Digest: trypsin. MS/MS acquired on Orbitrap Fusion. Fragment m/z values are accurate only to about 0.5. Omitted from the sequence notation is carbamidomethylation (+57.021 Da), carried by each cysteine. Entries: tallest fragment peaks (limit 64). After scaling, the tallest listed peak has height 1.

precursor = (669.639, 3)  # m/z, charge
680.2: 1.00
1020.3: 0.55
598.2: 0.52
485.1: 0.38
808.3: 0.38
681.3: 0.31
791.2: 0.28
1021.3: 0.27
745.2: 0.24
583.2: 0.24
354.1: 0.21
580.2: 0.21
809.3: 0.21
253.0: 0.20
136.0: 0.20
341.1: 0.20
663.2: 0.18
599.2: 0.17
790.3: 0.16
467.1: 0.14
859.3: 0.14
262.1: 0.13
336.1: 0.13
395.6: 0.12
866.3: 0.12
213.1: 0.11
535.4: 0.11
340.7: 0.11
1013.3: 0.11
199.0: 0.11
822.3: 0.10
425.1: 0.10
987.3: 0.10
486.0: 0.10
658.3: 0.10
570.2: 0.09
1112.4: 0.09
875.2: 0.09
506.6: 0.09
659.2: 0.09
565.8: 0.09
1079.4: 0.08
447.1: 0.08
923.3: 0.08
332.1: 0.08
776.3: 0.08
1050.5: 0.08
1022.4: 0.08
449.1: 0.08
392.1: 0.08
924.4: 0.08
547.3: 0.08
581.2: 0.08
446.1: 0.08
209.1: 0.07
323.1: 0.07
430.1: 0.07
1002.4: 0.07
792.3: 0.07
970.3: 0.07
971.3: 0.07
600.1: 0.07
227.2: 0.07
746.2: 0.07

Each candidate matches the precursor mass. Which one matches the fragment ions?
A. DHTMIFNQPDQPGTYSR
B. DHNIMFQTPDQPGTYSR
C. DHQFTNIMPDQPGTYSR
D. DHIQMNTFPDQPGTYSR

Candidate A: DHTMIFNQPDQPGTYSR.

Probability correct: 99%
Peak assignments:
m/z 136.0: imm Y
m/z 213.1: y3 2+
m/z 253.0: b2
m/z 262.1: y2
m/z 336.1: b3-H2O
m/z 340.7: y6 2+
m/z 354.1: b3
m/z 425.1: y3
m/z 430.1: b7 2+
m/z 467.1: b4-H2O
m/z 485.1: b4
m/z 486.0: b4 isotope
m/z 565.8: y10-H2O 2+
m/z 570.2: a5
m/z 580.2: b5-H2O
m/z 581.2: b5-H2O isotope
m/z 583.2: y5
m/z 598.2: b5
m/z 599.2: b5 isotope
m/z 663.2: y6-NH3
m/z 680.2: y6
m/z 681.3: y6 isotope
m/z 745.2: b6
m/z 746.2: b6 isotope
m/z 790.3: y7-H2O
m/z 808.3: y7
m/z 809.3: y7 isotope
m/z 859.3: b7
m/z 923.3: y8
m/z 970.3: b8-NH3
m/z 987.3: b8
m/z 1002.4: y9-H2O
m/z 1020.3: y9
m/z 1021.3: y9 isotope